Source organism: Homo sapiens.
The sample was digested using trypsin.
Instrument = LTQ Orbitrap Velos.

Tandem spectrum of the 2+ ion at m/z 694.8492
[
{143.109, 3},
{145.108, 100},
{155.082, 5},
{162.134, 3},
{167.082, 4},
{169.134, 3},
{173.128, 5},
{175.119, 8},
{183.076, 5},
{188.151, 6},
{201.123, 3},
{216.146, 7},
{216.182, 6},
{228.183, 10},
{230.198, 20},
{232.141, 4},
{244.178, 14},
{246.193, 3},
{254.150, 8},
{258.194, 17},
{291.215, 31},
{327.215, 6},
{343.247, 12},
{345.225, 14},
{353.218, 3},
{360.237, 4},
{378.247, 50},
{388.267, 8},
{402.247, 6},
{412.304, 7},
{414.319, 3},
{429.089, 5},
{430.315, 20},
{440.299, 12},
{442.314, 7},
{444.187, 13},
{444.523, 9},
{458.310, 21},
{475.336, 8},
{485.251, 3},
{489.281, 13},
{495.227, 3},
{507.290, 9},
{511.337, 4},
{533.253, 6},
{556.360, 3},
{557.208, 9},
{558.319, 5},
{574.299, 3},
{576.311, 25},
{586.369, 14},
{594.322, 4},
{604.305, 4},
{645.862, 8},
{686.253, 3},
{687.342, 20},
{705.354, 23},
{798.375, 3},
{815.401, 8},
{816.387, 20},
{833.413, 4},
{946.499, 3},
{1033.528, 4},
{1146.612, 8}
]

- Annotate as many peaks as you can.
  145.108 [tag ion], 173.128 [internal SL-CO], 201.123 [internal SL], 230.198 [a1], 258.194 [b1], 291.215 [y1], 327.215 [b2-H2O], 345.225 [b2], 360.237 [y2-H2O], 378.247 [y2], 430.315 [a3], 440.299 [b3-H2O], 458.310 [b3], 489.281 [y3-H2O], 507.290 [y3], 576.311 [y4-H3PO4], 586.369 [b4], 645.862 [precursor-H3PO4^2], 705.354 [y5-H3PO4], 833.413 [y6-H3PO4], 946.499 [y7-H3PO4], 1033.528 [y8-H3PO4]

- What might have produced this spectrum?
  (itraq4)-LSLQES(ph)ESK(itraq4)
Posterior probability: 99%
Also possible: none

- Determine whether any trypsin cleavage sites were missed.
  None were missed.

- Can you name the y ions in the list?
  y1, y2 and y3.